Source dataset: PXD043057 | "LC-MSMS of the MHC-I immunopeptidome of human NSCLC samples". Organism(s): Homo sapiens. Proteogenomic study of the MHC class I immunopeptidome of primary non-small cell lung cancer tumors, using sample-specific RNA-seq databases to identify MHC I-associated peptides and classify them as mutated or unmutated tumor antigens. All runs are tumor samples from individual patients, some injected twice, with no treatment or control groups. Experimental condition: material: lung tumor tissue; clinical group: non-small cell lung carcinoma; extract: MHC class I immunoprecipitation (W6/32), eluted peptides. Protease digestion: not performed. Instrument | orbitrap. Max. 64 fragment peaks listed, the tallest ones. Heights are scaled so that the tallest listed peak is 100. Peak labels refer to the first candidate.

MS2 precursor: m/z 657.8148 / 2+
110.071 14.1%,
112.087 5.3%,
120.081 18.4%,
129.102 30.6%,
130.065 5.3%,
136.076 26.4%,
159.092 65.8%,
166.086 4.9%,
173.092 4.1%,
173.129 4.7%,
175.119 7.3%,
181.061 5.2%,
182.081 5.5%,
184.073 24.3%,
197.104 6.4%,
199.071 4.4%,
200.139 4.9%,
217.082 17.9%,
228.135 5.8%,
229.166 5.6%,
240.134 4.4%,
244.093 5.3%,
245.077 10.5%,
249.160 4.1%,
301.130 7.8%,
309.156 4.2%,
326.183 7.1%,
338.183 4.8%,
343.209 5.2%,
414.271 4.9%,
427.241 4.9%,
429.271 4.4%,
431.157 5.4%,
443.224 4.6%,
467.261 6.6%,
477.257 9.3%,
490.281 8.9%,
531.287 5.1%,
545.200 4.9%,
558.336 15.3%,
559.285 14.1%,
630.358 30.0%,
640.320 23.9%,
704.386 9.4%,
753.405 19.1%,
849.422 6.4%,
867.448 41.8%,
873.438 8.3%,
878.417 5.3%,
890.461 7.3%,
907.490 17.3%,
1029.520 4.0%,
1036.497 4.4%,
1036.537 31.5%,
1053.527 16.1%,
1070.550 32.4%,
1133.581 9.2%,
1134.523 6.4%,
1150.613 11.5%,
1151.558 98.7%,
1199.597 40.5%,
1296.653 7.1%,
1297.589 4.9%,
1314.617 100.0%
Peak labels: y1 = 182.081, y2 = 338.183, y7 = 1070.550, y8 = 1199.597, b2 = 245.077, b3 = 431.157, b4 = 545.200, y3-NH3 = 477.257, y4-NH3 = 640.320, y5-NH3 = 753.405, y6-NH3 = 867.448, y7-NH3 = 1053.527, a2 = 217.082, precursor = 1314.617, imm(R-NH3) = 112.087, imm(Y) = 136.076, imm(W) = 159.092
Candidate sequences:
1. DEWNIYRRY - 99%
PTMs: none | Elemental formula: C60H83N17O17 | Theoretical neutral mass: 1313.6153 Da | Error: -0.2 ppm | Matched intensity: 46% | Protein match: Sorting nexin-29 (SNX29, Q8TEQ0) | Position in protein: 687-695 | Species: Homo sapiens | Observed mass: 1313.615 Da | Stretches of unproven order: I5-R7